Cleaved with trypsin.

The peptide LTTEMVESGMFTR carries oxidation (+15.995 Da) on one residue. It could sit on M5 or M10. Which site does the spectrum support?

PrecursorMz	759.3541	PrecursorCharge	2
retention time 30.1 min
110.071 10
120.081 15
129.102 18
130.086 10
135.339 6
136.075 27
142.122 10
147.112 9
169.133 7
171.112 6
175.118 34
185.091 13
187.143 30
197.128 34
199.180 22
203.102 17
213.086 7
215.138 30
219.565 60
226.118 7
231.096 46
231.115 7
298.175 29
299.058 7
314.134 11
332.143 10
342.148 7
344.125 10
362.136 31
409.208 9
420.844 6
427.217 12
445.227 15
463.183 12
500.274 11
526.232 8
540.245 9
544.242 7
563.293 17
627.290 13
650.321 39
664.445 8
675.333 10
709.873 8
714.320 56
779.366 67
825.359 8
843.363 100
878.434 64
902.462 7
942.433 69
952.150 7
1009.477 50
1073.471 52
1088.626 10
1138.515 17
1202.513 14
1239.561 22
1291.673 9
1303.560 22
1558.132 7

When tested against y6 at 714.320, y7 at 843.363 and y8 at 942.433, the placement at M10 holds and the placement at M5 does not. So it is M10: LTTEMVESGM[+15.9949]FTR.

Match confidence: 99%
Explained peaks:
* 175.118 = y1 +R
* 627.290 = y5
* 714.320 = y6 +S
* 843.363 = y7 +E
* 942.433 = y8 +V
* 1073.471 = y9 +M
* 1202.513 = y10 +E
* 1303.560 = y11 +T
* 215.138 = b2 +LT
* 445.227 = b4 +TE
* 675.333 = b6 +MV
* 563.293 = y5-CH4SO
* 650.321 = y6-CH4SO
* 779.366 = y7-CH4SO
* 825.359 = y7-H2O
* 878.434 = y8-CH4SO
* 1009.477 = y9-CH4SO
* 1138.515 = y10-CH4SO
* 1239.561 = y11-CH4SO
* 197.128 = b2-H2O
* 298.175 = b3-H2O
* 427.217 = b4-H2O
* 187.143 = a2
* 185.091 = int. TT-H2O
* 203.102 = int. TT
* 213.086 = int. TE-H2O
* 231.096 = int. TE
* 231.115 = int. MV
* 314.134 = int. TTE-H2O
* 332.143 = int. TTE
* 344.125 = int. TEM-H2O
* 362.136 = int. TEM
* 463.183 = int. TTEM
* 120.081 = immonium F